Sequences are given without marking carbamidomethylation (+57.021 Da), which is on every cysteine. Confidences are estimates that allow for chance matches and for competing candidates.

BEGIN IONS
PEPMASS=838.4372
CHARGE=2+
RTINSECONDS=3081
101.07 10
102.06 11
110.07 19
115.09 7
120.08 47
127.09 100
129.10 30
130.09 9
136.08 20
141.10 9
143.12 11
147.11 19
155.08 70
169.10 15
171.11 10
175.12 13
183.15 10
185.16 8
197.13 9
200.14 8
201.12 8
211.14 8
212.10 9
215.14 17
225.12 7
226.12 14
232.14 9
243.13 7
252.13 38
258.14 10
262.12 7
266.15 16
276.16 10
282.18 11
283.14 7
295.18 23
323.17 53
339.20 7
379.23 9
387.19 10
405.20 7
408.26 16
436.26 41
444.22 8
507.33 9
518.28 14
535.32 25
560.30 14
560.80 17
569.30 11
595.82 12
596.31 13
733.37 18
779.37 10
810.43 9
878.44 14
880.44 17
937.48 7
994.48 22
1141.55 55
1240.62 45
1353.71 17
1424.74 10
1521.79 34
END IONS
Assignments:
147.11  y1
276.16  y2
405.20  y3
518.28  y4
733.37  y6
880.44  y7
994.48  y8
1141.55  y9
1240.62  y10
1353.71  y11
1424.74  y12
1521.79  y13
155.08  b2
252.13  b3
323.17  b4
436.26  b5
535.32  b6
129.10  y1-18
130.09  y1-17
258.14  y2-18
387.19  y3-18
127.09  a2
295.18  a4
408.26  a5
507.33  a6
141.10  PA-28 internal
169.10  PA internal
215.14  LE-28 internal
225.12  LE-18 internal
243.13  LE internal
262.12  FN internal
266.15  PPA internal
282.18  PAL internal
379.23  PPAL internal
101.07  imm Q
102.06  imm E
120.08  imm F
Match: GPPALVFNFSQLEEK (confidence 99%)
PTMs: none
Calculated mass: 1674.8617 Da
Share of listed intensity explained: 75%
Backbone bonds with an ion: 12 of 14
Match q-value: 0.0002
Precursor neutral mass: 1674.860 Da

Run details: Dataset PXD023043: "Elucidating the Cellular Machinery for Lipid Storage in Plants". The sample was prepared from Nicotiana benthamiana. Experimental condition: material: leaf GFP affinity capture eluate; extract: GFP-Trap pull-down, in-gel trypsin digest. Protein cleavage by trypsin. The experiment used Q Exactive as its mass spectrometer.